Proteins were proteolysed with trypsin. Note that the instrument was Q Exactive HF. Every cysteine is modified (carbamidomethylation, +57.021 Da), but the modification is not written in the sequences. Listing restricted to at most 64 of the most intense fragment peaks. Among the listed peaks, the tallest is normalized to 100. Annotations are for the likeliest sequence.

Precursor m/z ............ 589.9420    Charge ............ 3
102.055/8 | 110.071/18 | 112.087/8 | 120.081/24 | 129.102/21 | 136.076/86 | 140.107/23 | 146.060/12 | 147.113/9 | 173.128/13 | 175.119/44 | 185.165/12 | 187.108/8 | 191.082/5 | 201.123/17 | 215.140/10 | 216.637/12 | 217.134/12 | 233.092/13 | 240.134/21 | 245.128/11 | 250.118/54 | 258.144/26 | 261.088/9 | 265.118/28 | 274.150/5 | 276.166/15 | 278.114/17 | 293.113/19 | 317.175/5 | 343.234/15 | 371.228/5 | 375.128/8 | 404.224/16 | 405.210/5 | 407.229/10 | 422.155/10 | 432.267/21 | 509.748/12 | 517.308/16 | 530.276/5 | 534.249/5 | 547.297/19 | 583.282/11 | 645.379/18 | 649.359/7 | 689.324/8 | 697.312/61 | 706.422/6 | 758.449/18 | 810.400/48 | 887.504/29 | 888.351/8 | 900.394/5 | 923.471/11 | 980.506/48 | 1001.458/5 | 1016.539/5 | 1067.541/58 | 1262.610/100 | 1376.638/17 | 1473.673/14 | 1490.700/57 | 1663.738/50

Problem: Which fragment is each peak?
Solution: y10 (1262.610), Imm-Y (136.076), y12 (1490.700), a2 (250.118), y1 (175.119), Imm-F (120.081), y3 (432.267), y4 (547.297), b2 (278.114), y12-NH3 (1473.673), y8²⁺ (509.748), y3²⁺ (216.637), y9²⁺ (583.282), b2-NH3 (261.088), b3-NH3 (375.128), Imm-E (102.055), Imm-R-NH3 (112.087), y4²⁺ (274.150), y8-NH3 (1001.458)

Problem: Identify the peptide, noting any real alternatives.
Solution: NYNNPFLNEDDTRR
Confidence: very strong, 99%

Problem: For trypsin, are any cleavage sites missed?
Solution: Total missed: 1 (after R13).

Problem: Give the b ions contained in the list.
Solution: b2.